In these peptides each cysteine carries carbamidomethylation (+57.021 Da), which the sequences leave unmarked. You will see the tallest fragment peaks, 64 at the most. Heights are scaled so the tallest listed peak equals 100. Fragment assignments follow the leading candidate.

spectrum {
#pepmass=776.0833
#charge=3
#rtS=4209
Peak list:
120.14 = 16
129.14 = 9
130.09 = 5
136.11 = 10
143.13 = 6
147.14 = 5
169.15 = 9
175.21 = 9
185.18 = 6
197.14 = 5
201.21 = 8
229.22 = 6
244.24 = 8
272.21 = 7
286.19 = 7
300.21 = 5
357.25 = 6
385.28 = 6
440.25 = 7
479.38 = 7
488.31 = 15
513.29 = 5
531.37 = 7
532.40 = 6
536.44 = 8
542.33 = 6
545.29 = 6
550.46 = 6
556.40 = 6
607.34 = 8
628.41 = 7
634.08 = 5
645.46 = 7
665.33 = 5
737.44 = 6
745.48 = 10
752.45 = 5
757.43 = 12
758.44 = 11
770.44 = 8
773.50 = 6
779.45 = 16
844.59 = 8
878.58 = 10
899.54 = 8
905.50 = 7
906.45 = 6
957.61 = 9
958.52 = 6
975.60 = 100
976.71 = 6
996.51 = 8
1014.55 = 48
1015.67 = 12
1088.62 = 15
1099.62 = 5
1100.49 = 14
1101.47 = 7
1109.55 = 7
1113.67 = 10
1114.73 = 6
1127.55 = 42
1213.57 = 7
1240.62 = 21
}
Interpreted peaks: y1+ at 147.14, y5+ at 531.37, y7+ at 745.48, y8+ at 844.59, y9+ at 957.61, y10+ at 1014.55, y11+ at 1113.67, b2+ at 272.21, b5++ at 229.22, b6+ at 556.40, b9+ at 899.54, b12+ at 1100.49, b13+ at 1213.57, b13++ at 607.34, y5-H2O+ at 513.29, b5-NH3+ at 440.25, a2+ at 244.24, a1+ or y1-H2O+ at 129.14, y9+ isotope at 958.52, y10+ isotope at 1015.67, b12+ isotope at 1101.47, y11+ isotope at 1114.73
Candidate: RDAGGVNNDGSGLVGLVTIAEALK
Estimated confidence: 99%
Mods: none; Monoisotopic mass: 2325.2288 Da; Precursor mass error: -0.3 ppm; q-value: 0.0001; Protein match: EGF-like domain-containing protein (A0A913XJQ7)

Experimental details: Species: Exaiptasia diaphana. Experimental condition: material: host tissue fraction (symbionts removed). Protease: trypsin. Instrument: Orbitrap Fusion Lumos (fragmentation by HCD). Fragment tolerance: 0.5 m/z.